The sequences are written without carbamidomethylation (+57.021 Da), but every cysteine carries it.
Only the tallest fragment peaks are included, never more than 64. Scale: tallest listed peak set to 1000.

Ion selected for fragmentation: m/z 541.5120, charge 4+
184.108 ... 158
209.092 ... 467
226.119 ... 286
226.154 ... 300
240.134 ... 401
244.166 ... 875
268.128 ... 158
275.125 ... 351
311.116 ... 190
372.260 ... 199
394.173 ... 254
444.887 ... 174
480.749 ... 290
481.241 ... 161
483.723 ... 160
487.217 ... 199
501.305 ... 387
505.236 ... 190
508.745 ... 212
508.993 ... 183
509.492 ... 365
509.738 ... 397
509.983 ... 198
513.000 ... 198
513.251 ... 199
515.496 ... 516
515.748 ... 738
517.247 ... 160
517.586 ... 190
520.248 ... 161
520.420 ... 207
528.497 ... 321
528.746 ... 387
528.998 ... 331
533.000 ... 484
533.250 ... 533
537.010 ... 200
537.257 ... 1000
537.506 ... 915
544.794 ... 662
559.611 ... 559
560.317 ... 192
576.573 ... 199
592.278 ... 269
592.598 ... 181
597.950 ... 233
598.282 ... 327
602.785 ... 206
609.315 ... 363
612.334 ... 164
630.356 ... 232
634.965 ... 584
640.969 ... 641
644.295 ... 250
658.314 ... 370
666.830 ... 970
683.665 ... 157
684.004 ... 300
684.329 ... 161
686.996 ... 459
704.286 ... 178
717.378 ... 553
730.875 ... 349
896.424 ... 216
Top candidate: NKEDSEKDEKRDEERQK
Assignment confidence: 99%
Could also be: -
PTMs: none
Protein: AT-rich interactive domain-containing protein 4A (ARID4A, P29374)
Location: 647-663
Species: Homo sapiens
Order not shown by the fragments: S5-E6, R11-E13, E14-K17
Labelled peaks:
184.108 ... 158 [?]
209.092 ... 467 [?]
226.119 ... 286 [b2-NH3]
226.154 ... 300 [?]
240.134 ... 401 [?]
244.166 ... 875 [?]
268.128 ... 158 [?]
275.125 ... 351 [?]
311.116 ... 190 [?]
372.260 ... 199 [?]
394.173 ... 254 [?]
444.887 ... 174 [y10 3+]
480.749 ... 290 [y7 2+]
481.241 ... 161 [?]
483.723 ... 160 [?]
487.217 ... 199 [b4]
501.305 ... 387 [?]
505.236 ... 190 [?]
508.745 ... 212 [?]
508.993 ... 183 [?]
509.492 ... 365 [?]
509.738 ... 397 [?]
509.983 ... 198 [?]
513.000 ... 198 [y16 4+]
513.251 ... 199 [y16 4+ 13C]
515.496 ... 516 [?]
515.748 ... 738 [?]
517.247 ... 160 [?]
517.586 ... 190 [?]
520.248 ... 161 [?]
520.420 ... 207 [?]
528.497 ... 321 [?]
528.746 ... 387 [?]
528.998 ... 331 [?]
533.000 ... 484 [?]
533.250 ... 533 [?]
537.010 ... 200 [prec-H2O 4+]
537.257 ... 1000 [prec-NH3 4+]
537.506 ... 915 [prec-NH3 4+ 13C]
544.794 ... 662 [y8 2+]
559.611 ... 559 [y13 3+]
560.317 ... 192 [y4]
576.573 ... 199 [?]
592.278 ... 269 [?]
592.598 ... 181 [?]
597.950 ... 233 [y14 3+]
598.282 ... 327 [y14 3+ 13C]
602.785 ... 206 [?]
609.315 ... 363 [y9 2+]
612.334 ... 164 [?]
630.356 ... 232 [?]
634.965 ... 584 [?]
640.969 ... 641 [y15 3+]
644.295 ... 250 [?]
658.314 ... 370 [y10-NH3 2+]
666.830 ... 970 [y10 2+]
683.665 ... 157 [y16 3+]
684.004 ... 300 [y16 3+ 13C]
684.329 ... 161 [?]
686.996 ... 459 [?]
704.286 ... 178 [?]
717.378 ... 553 [?]
730.875 ... 349 [y11 2+]
896.424 ... 216 [y14 2+]

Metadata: The sample was obtained from Homo sapiens. Conditions of this sample: strain: U2OS; treatment: hydroxyurea; time: 24 h; extract: His10-SUMO-2 conjugate purification (denaturing). Protein digestion was performed with trypsin. Method used for fragmentation: HCD.